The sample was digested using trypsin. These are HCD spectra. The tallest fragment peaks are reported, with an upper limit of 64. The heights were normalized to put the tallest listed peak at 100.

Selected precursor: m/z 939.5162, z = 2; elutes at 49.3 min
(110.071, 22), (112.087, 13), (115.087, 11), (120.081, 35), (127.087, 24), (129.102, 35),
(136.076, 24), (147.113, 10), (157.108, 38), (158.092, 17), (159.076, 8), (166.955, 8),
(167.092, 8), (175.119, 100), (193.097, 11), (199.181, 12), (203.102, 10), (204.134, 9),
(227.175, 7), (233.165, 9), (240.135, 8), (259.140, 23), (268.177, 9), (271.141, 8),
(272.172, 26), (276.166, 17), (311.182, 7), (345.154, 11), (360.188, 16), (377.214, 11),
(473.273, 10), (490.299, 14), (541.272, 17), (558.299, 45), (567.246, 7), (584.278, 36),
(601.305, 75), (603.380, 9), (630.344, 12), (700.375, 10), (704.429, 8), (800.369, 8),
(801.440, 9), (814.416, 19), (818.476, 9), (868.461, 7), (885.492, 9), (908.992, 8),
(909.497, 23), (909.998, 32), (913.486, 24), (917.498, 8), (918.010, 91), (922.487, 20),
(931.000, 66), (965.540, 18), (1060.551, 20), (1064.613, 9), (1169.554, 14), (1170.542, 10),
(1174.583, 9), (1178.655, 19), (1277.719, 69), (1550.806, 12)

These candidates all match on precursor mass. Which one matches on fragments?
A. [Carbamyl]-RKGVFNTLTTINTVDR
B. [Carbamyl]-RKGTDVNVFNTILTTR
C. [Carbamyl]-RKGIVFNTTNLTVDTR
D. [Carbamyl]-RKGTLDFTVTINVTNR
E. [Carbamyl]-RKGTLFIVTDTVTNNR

[Carbamyl]-RKGTDVNVFNTILTTR (B). Compare the matched b and y ions: 2 for A, 18 for B, 3 for C, 2 for D and 2 for E.

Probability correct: 0.99
Fragment annotation: 112.087 is immonium R-NH3, 120.081 is immonium F, 157.108 is y1-H2O, 158.092 is y1-NH3, 159.076 is internal GT, 175.119 is y1, 199.181 is internal IL-CO, 203.102 is internal TT, 227.175 is internal IL, 259.140 is y2-NH3, 276.166 is y2, 311.182 is b2-NH3, 360.188 is y3-NH3, 377.214 is y3, 473.273 is y4-NH3, 490.299 is y4, 584.278 is b5-NH3, 601.305 is b5, 603.380 is y5, 700.375 is b6, 704.429 is y6, 801.440 is y7-NH3, 814.416 is b7, 818.476 is y7, 885.492 is a8, 913.486 is b8, 931.000 is parent-NH3^2+, 965.540 is y8, 1060.551 is b9, 1064.613 is y9, 1174.583 is b10, 1178.655 is y10, 1277.719 is y11, 1550.806 is y14